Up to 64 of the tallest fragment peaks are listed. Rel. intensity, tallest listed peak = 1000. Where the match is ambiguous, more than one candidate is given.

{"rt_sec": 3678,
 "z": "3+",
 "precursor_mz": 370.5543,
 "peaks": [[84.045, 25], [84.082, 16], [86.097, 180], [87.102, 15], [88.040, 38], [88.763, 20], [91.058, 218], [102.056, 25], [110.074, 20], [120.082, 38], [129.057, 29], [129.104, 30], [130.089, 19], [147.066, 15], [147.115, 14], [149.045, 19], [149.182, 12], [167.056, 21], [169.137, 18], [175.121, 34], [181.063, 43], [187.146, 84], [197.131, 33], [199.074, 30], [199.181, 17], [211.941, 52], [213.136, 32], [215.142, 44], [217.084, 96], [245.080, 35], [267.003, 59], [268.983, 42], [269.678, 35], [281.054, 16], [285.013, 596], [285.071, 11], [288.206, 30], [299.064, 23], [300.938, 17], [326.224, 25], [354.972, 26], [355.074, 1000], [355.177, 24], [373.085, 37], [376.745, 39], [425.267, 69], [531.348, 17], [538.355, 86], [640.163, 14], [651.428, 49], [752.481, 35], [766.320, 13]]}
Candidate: DELTLLHLR
Probability: 99%
Modifications: none
Elemental formula: C49H84N14O15
Calculated mass: 1108.6241 Da
Share of listed intensity explained: 25%
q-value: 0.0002
Taxon: Homo sapiens
Neutral mass: 1108.641 Da
Labelled peaks: y(1) at 175.121 | y(2) at 288.206 | y(3) at 425.267 | y(3)^2+ at 213.136 | y(4) at 538.355 | y(4)^2+ at 269.678 | y(5) at 651.428 | y(5)^2+ at 326.224 | y(6) at 752.481 | y(6)^2+ at 376.745 | b(2) at 245.080 | a(1) at 88.040 | a(2) at 217.084 | immonium E-H2O at 84.045 | immonium L/I at 86.097 | immonium E at 102.056 | immonium H at 110.074 | immonium L/I 13C at 87.102

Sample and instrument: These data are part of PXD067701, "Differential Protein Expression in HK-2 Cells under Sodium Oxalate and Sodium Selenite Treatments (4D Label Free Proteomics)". In terms of species, the sample is from Homo sapiens. Conditions of this sample: strain: HK-2; material: cells. The digest was prepared with trypsin. Instrument and fragmentation method: Q Exactive, HCD.